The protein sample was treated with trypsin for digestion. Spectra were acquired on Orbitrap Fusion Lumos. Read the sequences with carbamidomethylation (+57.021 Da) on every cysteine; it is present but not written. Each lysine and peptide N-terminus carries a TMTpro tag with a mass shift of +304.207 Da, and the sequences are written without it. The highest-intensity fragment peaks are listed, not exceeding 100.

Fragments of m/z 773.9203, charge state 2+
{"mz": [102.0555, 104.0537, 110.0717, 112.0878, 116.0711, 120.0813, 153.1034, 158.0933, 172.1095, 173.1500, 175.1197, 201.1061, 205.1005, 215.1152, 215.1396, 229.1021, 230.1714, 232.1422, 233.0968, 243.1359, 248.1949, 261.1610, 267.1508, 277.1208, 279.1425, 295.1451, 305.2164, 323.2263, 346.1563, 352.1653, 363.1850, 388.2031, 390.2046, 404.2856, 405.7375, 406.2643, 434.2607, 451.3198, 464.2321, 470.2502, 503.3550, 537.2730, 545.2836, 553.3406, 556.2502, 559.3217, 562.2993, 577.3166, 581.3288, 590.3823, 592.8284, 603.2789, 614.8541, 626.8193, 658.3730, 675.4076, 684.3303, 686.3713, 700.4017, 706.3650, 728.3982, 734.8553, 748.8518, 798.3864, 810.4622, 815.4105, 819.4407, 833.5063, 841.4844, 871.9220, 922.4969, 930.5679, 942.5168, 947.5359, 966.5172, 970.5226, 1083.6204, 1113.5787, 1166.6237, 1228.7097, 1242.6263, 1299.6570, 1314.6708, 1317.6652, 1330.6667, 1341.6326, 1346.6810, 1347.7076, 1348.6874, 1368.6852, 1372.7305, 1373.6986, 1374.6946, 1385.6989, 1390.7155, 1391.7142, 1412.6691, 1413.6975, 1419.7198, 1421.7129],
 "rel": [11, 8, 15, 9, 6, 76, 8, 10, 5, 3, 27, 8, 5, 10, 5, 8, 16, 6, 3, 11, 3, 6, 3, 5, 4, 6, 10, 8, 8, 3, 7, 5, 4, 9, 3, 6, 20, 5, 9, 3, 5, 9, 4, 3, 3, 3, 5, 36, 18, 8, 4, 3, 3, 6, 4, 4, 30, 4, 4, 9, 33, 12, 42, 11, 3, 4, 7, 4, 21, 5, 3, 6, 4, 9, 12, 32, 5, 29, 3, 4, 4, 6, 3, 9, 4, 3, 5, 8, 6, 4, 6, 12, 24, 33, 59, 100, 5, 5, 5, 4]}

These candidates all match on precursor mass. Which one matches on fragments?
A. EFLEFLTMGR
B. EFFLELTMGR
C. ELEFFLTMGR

Pick B, EFFLELTMGR.

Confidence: 0.99
Peak identities: {"imm. E": 102.0555, "imm. M": 104.0537, "imm. R-17": 112.0878, "imm. F": 120.0813, "y1-17": 158.0933, "y1": 175.1197, "y2-17": 215.1152, "y2": 232.1422, "intact tag": 305.2164, "y3-17": 346.1563, "y3": 363.1850, "internal-FLE": 390.2046, "a1": 406.2643, "b1": 434.2607, "y4": 464.2321, "internal-FFLE": 537.2730, "a2": 553.3406, "y5": 577.3166, "b2": 581.3288, "a3": 700.4017, "y6": 706.3650, "b3": 728.3982, "y7": 819.4407, "b4": 841.4844, "y8": 966.5172, "b5": 970.5226, "b6": 1083.6204, "y9": 1113.5787, "b9": 1372.7305}